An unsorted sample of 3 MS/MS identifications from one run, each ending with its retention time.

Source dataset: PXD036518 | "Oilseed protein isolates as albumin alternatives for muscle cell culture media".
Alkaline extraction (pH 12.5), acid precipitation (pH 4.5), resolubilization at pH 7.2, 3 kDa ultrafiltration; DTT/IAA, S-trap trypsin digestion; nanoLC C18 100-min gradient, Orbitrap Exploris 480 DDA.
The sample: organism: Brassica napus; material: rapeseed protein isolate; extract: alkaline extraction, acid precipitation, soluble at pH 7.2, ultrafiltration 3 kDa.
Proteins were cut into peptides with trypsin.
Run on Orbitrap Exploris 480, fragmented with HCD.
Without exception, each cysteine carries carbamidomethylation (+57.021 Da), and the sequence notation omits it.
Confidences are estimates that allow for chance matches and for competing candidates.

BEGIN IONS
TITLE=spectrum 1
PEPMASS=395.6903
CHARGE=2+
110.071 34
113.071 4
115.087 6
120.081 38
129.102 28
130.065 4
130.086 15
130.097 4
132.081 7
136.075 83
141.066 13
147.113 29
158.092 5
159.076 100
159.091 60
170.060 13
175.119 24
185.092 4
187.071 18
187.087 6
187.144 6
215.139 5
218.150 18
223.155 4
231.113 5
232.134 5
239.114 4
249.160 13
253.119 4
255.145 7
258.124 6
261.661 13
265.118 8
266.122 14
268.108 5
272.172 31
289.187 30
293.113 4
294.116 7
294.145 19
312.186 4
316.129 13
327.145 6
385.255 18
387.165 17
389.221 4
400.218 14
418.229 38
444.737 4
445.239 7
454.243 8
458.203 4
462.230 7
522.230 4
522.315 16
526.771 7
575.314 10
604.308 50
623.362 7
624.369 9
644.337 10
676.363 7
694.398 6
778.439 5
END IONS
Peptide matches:
* DAWEAAK [99%]
Annotation: y1+ 147.113 | y2+ 218.150 | y3+ 289.187 | y4+ 418.229 | y5+ 604.308 | b2+ 187.071 | y1-H2O+ 129.102 | y1-NH3+ 130.086 | y4-H2O+ 400.218 | y5-NH3++ 294.145 | a2+ 159.076 | internal AWE 387.165 | internal AWEA 458.203 | imm(W) 159.091
RT: 34.2 min

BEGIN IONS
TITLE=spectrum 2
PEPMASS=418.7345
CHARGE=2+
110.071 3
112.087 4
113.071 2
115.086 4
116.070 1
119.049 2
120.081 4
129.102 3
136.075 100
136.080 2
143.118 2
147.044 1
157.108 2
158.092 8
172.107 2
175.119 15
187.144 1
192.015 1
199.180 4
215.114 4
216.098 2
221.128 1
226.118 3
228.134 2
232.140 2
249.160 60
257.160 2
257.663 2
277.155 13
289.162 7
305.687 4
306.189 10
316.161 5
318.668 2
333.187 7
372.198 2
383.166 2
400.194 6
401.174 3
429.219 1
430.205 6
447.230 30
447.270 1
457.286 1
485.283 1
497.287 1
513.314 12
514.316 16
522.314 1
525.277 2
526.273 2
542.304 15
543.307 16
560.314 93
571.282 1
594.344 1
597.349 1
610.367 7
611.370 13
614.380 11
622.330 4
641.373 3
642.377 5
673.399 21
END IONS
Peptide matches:
* YLLNTGR [99%]
Annotation: y1+ 175.119 | y2+ 232.140 | y3+ 333.187 | y4+ 447.230 | y5+ 560.314 | y6+ 673.399 | b2+ 277.155 | y1-H2O+ 157.108 | y1-NH3+ 158.092 | y2-NH3+ 215.114 | y3-NH3+ 316.161 | y4-H2O+ 429.219 | y4-NH3+ 430.205 | y5-H2O+ 542.304 | a2+ 249.160 | internal NT 216.098 | internal LN 228.134 | imm(R-NH3) 112.087 | imm(Y) 136.075
RT: 37.1 min

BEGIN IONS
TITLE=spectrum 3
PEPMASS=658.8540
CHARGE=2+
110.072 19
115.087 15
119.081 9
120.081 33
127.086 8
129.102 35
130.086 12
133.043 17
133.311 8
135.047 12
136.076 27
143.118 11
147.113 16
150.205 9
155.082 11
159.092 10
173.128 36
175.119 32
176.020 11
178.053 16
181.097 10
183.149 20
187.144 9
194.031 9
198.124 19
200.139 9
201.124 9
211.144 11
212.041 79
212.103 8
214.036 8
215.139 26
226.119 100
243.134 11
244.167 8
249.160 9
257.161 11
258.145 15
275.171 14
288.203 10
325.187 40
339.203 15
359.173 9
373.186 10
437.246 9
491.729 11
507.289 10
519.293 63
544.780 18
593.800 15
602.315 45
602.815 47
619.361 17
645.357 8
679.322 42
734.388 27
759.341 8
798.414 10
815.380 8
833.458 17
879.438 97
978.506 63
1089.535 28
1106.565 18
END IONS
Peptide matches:
* IPQVSICPFQK [99%]
Annotation: y1+ 147.113 | y2+ 275.171 | y4+ 519.293 | y5+ 679.322 | y7+ 879.438 | y8+ 978.506 | y9+ 1106.565 | y10++ 602.315 | b2+ 211.144 | b3+ 339.203 | b7+ 798.414 | y1-H2O+ 129.102 | y1-NH3+ 130.086 | y2-H2O+ 257.161 | y2-NH3+ 258.145 | y9-NH3+ 1089.535 | y9-H2O++ 544.780 | y10-NH3++ 593.800 | b5-H2O+ 507.289 | a2+ 183.149 | internal PQV 325.187 | internal PFQ 373.186 | imm(F) 120.081 | imm(C(cam)) 133.043 | y10++ 13C 602.815
RT: 49.8 min